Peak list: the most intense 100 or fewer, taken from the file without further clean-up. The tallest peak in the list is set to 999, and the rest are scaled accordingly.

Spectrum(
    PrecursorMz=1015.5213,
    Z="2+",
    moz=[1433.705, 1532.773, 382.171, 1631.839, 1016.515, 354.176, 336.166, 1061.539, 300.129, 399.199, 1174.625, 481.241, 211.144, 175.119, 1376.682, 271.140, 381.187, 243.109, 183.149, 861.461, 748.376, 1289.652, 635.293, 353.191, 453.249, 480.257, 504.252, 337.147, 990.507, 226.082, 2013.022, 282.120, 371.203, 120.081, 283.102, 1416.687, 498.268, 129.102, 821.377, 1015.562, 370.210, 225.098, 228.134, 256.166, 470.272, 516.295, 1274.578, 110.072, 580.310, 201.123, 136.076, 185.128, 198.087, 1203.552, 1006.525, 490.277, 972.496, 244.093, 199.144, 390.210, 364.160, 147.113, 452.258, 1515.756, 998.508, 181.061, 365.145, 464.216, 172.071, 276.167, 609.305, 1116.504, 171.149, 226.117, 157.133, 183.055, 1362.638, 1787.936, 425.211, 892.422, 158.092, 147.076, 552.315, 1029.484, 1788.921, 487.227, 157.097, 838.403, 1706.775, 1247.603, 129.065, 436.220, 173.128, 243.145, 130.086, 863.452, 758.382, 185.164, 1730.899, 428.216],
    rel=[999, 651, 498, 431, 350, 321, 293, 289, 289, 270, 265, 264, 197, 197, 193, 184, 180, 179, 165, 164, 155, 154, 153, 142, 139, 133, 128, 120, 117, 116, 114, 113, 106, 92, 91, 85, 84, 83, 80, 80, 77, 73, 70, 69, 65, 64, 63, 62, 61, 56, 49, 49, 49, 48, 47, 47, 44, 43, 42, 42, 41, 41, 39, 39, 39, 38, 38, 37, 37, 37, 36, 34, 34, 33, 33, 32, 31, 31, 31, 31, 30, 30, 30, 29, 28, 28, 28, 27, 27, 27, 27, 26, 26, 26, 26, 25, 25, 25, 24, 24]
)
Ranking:
1. QNGVVVGSDIAELLMNNTR (prob. 99%)
PTMs: none | Elemental formula: C84H144N26O30S | Matched intensity: 68% | Measured neutral mass: 2029.028 Da | Order taken from the database: Q1-N2
Peaks accounted for: [(129.102, "GV-CO internal"), (157.097, "GV internal"), (157.133, "IA-CO internal"), (158.092, "y1-NH3"), (171.149, "VV-CO internal"), (172.071, "NG internal"), (175.119, "y1"), (185.128, "IA internal"), (199.144, "VV internal"), (225.098, "b2-H2O"), (226.082, "b2-NH3"), (243.109, "b2"), (256.166, "GVV internal"), (271.140, "NGV internal"), (276.167, "y2"), (282.120, "b3-H2O"), (283.102, "b3-NH3"), (300.129, "b3"), (370.210, "NGVV internal"), (371.203, "a4"), (381.187, "b4-H2O"), (382.171, "b4-NH3"), (390.210, "y3"), (399.199, "b4"), (470.272, "a5"), (480.257, "b5-H2O"), (481.241, "b5-NH3"), (487.227, "y4-NH3"), (498.268, "b5"), (504.252, "y4"), (580.310, "b6-NH3"), (635.293, "y5"), (748.376, "y6"), (758.382, "y14-NH3^2+"), (838.403, "b9-H2O"), (861.461, "y7"), (972.496, "y8-H2O"), (990.507, "y8"), (1061.539, "y9"), (1174.625, "y10"), (1289.652, "y11"), (1376.682, "y12"), (1416.687, "y13-NH3"), (1433.705, "y13"), (1515.756, "y14-NH3"), (1532.773, "y14"), (1631.839, "y15"), (1730.899, "y16"), (1787.936, "y17")]

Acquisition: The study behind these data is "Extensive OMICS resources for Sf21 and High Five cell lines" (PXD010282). The study covers Spodoptera frugiperda and Trichoplusia ni. Recorded for this sample: strain: Sf21; material: cells; extract: tryptic peptides, high pH reversed-phase prefractionated; method: MaxQuant Andromeda peak list, HCD FTMS. Protease used: trypsin. Where isotope peaks gave a fragment's charge, it was converted to its singly charged m/z.